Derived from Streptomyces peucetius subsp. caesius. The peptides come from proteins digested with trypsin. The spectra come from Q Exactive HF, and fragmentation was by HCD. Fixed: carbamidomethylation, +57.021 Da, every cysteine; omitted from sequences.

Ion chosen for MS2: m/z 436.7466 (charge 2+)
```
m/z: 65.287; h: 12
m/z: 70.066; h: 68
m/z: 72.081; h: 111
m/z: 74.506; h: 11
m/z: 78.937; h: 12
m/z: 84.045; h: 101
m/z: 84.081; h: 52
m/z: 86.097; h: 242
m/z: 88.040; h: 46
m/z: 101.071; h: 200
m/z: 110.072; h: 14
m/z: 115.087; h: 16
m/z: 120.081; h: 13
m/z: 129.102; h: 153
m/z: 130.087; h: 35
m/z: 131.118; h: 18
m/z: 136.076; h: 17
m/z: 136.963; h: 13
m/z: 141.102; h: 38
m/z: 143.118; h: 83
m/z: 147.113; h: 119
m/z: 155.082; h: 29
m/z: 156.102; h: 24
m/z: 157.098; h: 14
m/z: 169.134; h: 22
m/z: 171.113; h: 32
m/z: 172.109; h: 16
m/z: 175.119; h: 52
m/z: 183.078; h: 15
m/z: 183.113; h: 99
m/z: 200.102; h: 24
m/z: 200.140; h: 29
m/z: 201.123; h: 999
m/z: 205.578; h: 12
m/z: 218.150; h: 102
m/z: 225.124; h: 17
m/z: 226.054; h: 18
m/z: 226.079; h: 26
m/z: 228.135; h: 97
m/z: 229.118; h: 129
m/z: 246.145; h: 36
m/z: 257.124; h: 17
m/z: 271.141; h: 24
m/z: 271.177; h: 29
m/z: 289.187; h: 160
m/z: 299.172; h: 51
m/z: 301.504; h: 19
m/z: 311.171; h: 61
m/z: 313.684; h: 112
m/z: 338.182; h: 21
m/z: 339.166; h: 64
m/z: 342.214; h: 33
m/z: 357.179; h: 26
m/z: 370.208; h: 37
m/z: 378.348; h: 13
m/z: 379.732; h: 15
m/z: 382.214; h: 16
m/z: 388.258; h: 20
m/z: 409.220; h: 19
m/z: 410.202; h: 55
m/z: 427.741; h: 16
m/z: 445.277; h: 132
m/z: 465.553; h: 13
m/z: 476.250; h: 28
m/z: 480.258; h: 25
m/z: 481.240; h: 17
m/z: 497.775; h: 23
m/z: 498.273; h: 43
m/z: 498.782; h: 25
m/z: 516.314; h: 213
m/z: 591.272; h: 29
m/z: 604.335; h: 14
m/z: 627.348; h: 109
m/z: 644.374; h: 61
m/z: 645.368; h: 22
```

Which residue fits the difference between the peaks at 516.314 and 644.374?
They sit 128.060 apart, and that matches glutamine (Q) (residue mass 128.059).

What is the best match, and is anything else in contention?
1. DLQAGVAAK - high, 99%

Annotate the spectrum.
y1 = 147.113 | y2 = 218.150 | y3 = 289.187 | y4 = 388.258 | y5 = 445.277 | y6 = 516.314 | y7 = 644.374 | b2 = 229.118 | b3 = 357.179 | y1-H2O = 129.102 | y1-NH3 = 130.087 | y2-H2O = 200.140 | y3-H2O = 271.177 | y7-NH3 = 627.348 | b3-H2O = 339.166 | b4-H2O = 410.202 | a1 = 88.040 | a2 = 201.123 | prec-H2O²⁺ = 427.741 | int VA-CO = 143.118 | int GV = 157.098 | int VA = 171.113 | int QA-CO = 172.109 | int QA = 200.102 | int AGV = 228.135 | int QAG = 257.124 | int AGVA = 299.172 | int LQAG = 370.208 | imm(V) = 72.081 | imm(Q-NH3) = 84.045 | imm(K-NH3) = 84.081 | imm(L/I) = 86.097 | imm(Q) = 101.071

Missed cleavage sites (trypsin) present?
The peptide contains none.